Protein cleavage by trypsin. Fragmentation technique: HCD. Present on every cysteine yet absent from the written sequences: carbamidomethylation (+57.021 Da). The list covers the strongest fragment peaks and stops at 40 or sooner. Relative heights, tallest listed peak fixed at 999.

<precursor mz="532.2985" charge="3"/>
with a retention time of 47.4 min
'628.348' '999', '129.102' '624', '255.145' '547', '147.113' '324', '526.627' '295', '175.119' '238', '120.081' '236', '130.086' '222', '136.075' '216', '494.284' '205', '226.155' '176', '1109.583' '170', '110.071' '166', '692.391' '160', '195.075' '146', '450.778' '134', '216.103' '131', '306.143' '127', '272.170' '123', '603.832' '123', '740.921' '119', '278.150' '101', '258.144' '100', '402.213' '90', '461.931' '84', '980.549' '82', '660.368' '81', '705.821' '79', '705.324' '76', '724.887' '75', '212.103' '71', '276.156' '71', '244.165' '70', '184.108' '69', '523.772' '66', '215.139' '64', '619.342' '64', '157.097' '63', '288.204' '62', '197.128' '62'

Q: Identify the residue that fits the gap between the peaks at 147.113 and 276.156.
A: The observed gap, 129.043, agrees with the residue mass of glutamate (E), 129.043.

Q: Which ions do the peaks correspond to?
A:
y1 147.113
y2 276.156
y7^2 450.778
y10^2 628.348
y11^2 692.391
y11^3 461.931
y12^2 740.921
y12^3 494.284
b2 212.103
b10^2 603.832
b11^2 660.368
b12^2 724.887
y1-18 129.102
y1-17 130.086
y2-18 258.144
y10-18^2 619.342
b2-17 195.075
a2 184.108
precursor-17^3 526.627
internal PK 226.155

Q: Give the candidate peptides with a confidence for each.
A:
1. NPKPEELREIIEK [99%]